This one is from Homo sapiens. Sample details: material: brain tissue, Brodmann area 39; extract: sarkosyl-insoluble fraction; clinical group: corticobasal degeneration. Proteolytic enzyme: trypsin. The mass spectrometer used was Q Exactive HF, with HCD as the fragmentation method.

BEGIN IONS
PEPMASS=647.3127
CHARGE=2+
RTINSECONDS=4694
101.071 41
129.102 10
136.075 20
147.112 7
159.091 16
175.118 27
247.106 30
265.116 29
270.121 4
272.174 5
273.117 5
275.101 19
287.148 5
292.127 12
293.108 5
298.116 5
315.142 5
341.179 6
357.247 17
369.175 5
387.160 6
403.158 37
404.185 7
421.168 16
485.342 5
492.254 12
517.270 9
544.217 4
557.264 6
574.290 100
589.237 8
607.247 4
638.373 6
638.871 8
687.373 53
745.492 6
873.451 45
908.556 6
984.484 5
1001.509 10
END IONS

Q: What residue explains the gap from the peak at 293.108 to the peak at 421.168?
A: The observed gap, 128.060, agrees with the residue mass of glutamine (Q), 128.059.

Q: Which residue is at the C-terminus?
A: The residue is arginine (R).

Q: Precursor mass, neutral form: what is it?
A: Evaluating 2 × (m/z − 1.00728) gives 1292.611 Da.

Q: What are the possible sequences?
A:
1. EYQWIGLNDR: confident, 99%

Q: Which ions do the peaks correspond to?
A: 101.071: immonium Q | 136.075: immonium Y | 159.091: immonium W | 175.118: y(1) | 265.116: a(2) | 273.117: y(2)-17 | 275.101: b(2)-18 | 287.148: QW-28 internal | 292.127: YQ internal | 293.108: b(2) | 315.142: QW internal | 387.160: y(3)-17 | 403.158: b(3)-18 | 404.185: y(3) | 421.168: b(3) | 492.254: y(8)-18^2+ | 517.270: y(4) | 557.264: y(5)-17 | 574.290: y(5) | 589.237: b(4)-18 | 607.247: b(4) | 687.373: y(6) | 873.451: y(7) | 984.484: y(8)-17 | 1001.509: y(8)

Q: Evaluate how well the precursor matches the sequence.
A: We calculate m/z 647.3148, so the error is -3.2 ppm.

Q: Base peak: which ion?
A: The peak at m/z 574.290 belongs to y(5), i.e. the last 5 residues (GLNDR), charge 1+.

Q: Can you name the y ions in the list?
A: y1, y3, y4, y5, y6, y7 and y8.

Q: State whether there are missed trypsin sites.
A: There are none.